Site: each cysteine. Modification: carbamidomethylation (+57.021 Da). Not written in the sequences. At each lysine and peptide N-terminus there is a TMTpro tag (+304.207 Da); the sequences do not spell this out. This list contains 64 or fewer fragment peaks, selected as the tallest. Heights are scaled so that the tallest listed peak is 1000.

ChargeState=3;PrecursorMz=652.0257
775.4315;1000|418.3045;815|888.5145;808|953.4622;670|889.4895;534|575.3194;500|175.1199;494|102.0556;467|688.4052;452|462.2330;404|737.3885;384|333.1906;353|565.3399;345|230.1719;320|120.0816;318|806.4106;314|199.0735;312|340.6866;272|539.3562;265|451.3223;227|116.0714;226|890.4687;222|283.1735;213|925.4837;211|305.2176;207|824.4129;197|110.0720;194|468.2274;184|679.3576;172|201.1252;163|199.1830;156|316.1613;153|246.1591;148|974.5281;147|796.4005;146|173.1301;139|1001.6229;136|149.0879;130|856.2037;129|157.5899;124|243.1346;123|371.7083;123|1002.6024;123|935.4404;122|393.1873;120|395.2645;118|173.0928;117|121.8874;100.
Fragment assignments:
mz,ion
102.06,E immonium
173.13,int. LS-CO
175.12,y1
201.13,int. LS
243.13,int. EI
246.16,y2
305.22,cleaved tag
316.16,y3-NH3
333.19,y3
418.30,b1
462.23,y4
565.34,b2
575.32,y5
688.41,y6
737.39,b4
775.43,y7
806.41,b5-H2O
824.41,b5
888.51,y8
935.44,b6-H2O
953.46,b6
1001.62,y9
Peptide: LM(ox)DGSEILSLLESAR - 99%
Mods: oxidation on M2; Molecular formula: C77[13C]7H145N19[15N]2O29S; Explained intensity: 62%; Cleavages seen: 13 of 14; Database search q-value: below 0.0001; Protein: Band 4.1-like protein 3 (Epb41l3, Q9WV92); Position in protein: 631-645; Taxon: Mus musculus; Order taken from the database: D3-G4

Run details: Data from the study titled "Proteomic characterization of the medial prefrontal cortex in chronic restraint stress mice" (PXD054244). Material from Mus musculus was analysed. Protease used: trypsin. Acquired on Orbitrap Fusion Lumos.